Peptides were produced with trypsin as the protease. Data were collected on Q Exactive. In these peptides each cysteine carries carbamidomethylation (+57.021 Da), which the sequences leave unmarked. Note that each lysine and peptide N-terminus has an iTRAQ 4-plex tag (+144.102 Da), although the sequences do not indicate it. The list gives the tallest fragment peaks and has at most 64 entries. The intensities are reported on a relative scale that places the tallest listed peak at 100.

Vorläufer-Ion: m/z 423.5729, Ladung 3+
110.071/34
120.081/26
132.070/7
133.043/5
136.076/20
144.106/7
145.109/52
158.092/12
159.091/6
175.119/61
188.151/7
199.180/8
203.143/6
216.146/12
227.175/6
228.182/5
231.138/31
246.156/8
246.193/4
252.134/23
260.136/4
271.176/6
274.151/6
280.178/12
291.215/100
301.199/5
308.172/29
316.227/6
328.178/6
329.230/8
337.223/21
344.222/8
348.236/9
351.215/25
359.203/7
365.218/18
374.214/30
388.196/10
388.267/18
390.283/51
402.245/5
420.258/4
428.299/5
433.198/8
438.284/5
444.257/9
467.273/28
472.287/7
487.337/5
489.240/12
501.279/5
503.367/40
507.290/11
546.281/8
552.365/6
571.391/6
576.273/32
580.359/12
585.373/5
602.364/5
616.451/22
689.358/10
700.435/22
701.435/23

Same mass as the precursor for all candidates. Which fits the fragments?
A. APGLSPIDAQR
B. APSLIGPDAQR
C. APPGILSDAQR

Answer: C
Compare the matched b and y ions: 4 for A, 4 for B and 8 for C.

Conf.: confident, 99%
Identified fragments: whole tag (145.109) | y_1-NH3 (158.092) | y_1 (175.119) | a_1 (188.151) | b_1 (216.146) | int PPG (252.134) | int PPGI (365.218) | y_3 (374.214) | b_4 (467.273) | y_4 (489.240) | a_5 (552.365) | y_5 (576.273) | b_5 (580.359) | y_6 (689.358)